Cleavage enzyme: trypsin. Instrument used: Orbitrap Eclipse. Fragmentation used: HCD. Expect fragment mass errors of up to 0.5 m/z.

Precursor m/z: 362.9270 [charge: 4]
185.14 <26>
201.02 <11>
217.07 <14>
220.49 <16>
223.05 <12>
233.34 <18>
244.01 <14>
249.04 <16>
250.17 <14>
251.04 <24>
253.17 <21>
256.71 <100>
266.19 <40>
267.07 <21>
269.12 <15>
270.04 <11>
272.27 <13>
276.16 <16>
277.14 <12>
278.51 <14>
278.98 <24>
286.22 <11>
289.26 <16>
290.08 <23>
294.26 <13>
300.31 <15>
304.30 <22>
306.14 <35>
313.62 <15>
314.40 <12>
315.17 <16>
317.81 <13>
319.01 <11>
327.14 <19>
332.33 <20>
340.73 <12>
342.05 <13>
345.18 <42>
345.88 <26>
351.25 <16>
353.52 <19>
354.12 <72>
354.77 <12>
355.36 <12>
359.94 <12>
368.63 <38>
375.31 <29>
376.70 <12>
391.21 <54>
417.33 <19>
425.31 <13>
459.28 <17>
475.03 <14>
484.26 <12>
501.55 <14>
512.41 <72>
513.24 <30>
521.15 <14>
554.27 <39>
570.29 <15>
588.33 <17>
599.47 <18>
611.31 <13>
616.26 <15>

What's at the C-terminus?
Lysine, symbol K.

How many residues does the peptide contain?
Residues: 12.

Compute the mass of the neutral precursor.
First m/z − 1.00728, then × 4: 1447.679 Da.

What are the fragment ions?
512.41 y4; 256.71 y4^2+; 368.63 y6^2+ +HS; 475.03 y8^2+ +DP; 286.22 b2 +RE; 616.26 b5 +SQD; 345.18 a3; 513.24 y4 iso1

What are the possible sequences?
RESQDPHSIHDK
Probability: 95%

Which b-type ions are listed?
b2 and b5.

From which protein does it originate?
182 kDa tankyrase-1-binding protein (Tnks1bp1, P58871), residues 843 to 854.

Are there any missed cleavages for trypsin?
1 skipped, after R1.

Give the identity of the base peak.
The peak at m/z 256.71 comes from y4^2+, that is, the last 4 residues (IHDK), charge 2+.